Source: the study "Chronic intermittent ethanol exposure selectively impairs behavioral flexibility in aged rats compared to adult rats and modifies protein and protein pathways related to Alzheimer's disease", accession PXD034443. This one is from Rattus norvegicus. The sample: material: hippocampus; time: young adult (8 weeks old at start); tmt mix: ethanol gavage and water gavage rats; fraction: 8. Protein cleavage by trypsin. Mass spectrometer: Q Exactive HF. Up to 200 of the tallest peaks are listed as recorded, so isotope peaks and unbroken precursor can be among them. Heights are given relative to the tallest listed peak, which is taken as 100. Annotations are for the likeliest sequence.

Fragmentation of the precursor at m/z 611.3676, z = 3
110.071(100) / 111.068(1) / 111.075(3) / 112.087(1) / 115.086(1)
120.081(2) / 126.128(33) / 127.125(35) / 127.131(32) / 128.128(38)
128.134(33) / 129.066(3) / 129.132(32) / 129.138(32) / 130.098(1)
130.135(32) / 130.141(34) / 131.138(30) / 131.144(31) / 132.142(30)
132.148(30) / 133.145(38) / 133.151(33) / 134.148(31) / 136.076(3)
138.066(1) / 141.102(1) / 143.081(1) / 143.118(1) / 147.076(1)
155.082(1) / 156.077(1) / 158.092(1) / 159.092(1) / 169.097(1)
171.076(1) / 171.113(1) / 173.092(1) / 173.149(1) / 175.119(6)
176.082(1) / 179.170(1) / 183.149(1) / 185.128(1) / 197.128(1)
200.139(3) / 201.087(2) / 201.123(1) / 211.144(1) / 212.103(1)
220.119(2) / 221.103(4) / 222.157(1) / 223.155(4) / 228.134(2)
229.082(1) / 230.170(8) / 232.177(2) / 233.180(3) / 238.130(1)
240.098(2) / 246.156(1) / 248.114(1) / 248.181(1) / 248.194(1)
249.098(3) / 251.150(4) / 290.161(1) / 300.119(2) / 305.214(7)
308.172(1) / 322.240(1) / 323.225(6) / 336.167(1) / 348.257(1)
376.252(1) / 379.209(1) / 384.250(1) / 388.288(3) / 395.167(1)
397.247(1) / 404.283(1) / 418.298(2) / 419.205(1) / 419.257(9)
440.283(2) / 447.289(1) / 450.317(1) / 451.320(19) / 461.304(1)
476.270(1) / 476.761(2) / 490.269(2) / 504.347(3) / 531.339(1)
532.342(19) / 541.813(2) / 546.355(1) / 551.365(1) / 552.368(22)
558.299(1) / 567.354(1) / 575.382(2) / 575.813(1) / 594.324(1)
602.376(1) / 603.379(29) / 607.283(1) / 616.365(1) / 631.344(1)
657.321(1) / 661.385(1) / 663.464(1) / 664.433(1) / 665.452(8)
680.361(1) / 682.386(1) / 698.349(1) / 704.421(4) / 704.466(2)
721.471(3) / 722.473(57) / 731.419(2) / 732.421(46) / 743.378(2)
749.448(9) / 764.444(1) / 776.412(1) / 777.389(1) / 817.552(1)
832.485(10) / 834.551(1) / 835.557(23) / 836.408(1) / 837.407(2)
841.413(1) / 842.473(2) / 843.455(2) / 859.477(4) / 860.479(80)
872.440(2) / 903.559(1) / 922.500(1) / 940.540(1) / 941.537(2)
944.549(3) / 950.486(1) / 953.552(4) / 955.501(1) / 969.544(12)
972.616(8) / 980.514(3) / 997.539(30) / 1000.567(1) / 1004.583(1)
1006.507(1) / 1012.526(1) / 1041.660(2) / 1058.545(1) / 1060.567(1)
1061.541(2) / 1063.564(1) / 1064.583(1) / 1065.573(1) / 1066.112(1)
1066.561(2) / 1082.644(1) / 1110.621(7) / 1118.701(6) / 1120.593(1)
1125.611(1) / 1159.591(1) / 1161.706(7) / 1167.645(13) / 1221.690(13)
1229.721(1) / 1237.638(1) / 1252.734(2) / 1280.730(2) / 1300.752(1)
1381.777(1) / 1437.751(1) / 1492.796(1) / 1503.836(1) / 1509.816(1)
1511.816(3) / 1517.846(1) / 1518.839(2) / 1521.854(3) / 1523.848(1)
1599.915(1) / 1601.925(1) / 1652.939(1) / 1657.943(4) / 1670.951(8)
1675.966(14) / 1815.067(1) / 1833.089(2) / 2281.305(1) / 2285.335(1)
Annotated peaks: y1 (451.320) | y2 (552.368) | y3 (665.452) | y4 (722.473) | y5 (835.557) | y6 (972.616) | y8 (1229.721) | y9 (1300.752) | b1 (419.257) | b2 (532.342) | b3 (603.379) | b4 (732.421) | b5 (860.479) | b6 (997.539) | b7 (1110.621) | b8 (1167.645) | b9 (1280.730) | b10 (1381.777) | y4-H2O (704.466) | y5-H2O (817.552) | b5-H2O (842.473) | b5-NH3 (843.455) | b6-NH3 (980.514) | b6-H2O(2+) (490.269) | b8-NH3(2+) (575.813) | b10-H2O(2+) (682.386) | a2 (504.347) | a3 (575.382) | a4 (704.421) | a5 (832.485) | a6 (969.544) | a9 (1252.734) | int. LG-CO (143.118) | int. LG (171.113) | int. AE-CO (173.092) | int. LA (185.128) | int. AE (201.087) | int. HL-CO (223.155) | int. HL (251.150) | int. HLG (308.172) | int. QHL (379.209) | int. EQH (395.167) | imm(H) (110.071) | intact tag (305.214) | tag reporter (126.128) | tag reporter (127.125) | tag reporter (127.131) | tag reporter (128.128) | tag reporter (128.134) | tag reporter (129.132) | tag reporter (129.138) | tag reporter (130.135) | tag reporter (130.141) | tag reporter (131.138) | tag reporter (131.144) | tag reporter (132.142) | tag reporter (132.148) | tag reporter (133.145) | tag reporter (133.151) | tag reporter (134.148) | imm(H) M+1 (111.075)
Likeliest peptide: [TMTpro]-NLAEQHLGLTK[TMTpro] (confidence 99%)
Chemical formula: C69[13C]14H140N18[15N]4O23
Theoretical neutral mass: 1831.0813 Da
Protein: Spectrin beta chain (Sptbn1, A6JQC5)
Species: Rattus norvegicus
Peptide ends: one end was not made by the enzyme